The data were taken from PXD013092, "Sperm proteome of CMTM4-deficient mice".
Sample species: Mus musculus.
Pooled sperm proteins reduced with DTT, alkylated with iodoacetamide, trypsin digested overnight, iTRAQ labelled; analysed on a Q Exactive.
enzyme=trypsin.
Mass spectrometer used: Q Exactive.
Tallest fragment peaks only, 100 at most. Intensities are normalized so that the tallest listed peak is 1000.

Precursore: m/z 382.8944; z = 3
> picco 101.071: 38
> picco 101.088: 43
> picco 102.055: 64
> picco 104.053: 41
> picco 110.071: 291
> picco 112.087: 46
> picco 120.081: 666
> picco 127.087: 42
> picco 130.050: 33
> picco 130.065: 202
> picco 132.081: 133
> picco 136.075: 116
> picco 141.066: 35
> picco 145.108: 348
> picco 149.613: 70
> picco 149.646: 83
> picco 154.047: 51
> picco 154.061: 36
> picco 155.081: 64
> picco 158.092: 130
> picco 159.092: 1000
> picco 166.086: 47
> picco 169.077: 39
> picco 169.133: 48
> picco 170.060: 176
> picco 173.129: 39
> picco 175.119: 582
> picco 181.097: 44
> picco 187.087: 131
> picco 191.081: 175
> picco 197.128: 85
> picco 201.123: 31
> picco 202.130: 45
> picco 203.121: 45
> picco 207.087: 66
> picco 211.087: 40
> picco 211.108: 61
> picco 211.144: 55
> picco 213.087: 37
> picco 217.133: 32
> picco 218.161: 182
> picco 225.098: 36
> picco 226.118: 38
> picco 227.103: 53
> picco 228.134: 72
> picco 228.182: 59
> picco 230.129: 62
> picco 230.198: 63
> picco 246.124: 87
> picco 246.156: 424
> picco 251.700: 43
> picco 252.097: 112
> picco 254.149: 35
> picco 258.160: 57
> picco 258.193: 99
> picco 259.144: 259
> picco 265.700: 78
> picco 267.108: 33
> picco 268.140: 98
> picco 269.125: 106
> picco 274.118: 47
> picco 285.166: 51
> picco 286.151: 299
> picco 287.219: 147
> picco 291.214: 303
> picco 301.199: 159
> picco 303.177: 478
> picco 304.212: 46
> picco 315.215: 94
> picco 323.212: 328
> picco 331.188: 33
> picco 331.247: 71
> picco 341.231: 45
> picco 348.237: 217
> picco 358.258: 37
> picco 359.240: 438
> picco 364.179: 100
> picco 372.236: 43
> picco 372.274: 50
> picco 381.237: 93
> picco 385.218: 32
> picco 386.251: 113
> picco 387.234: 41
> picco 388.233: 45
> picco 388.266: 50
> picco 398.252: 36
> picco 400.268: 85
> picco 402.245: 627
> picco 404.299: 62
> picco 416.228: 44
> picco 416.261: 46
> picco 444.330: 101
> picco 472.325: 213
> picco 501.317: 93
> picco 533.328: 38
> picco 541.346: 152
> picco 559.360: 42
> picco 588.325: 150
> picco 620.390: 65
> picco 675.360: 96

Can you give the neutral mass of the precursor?
The expression (m/z − 1.00728) × 3 evaluates to 1145.661 Da.

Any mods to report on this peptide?
Yes. To report: an iTRAQ 4-plex tag on the N-terminus.

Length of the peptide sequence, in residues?
Number of residues: 8.

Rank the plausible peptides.
[+144.1021]-TLLSWVQR, probability 99%

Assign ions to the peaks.
Imm-W (159.092) | y3 (402.245) | y1 (175.119) | y2 (303.177) | b2 (359.240) | b1 (246.156) | intact tag (145.108) | y2-NH3 (286.151) | b3 (472.325) | a1 (218.161) | b4-H2O (541.346) | y4 (588.325) | y1-NH3 (158.092) | a3 (444.330) | y5 (675.360) | int(SW-CO) (246.124) | int(VQ) (228.134) | a2 (331.247) | y2-H2O (285.166) | int(SW) (274.118) | Imm-R-NH3 (112.087) | b2-H2O (341.231) | b4 (559.360) | int(LS-CO) (173.129) | Imm-Q (101.071) | y3-NH3 (385.218) | int(LS) (201.123)

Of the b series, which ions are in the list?
b1, b2, b3 and b4.

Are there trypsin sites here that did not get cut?
Zero missed sites.

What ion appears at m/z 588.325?
The annotation at m/z 588.325 is y4, which stands for the last 4 residues (WVQR), charge 1+.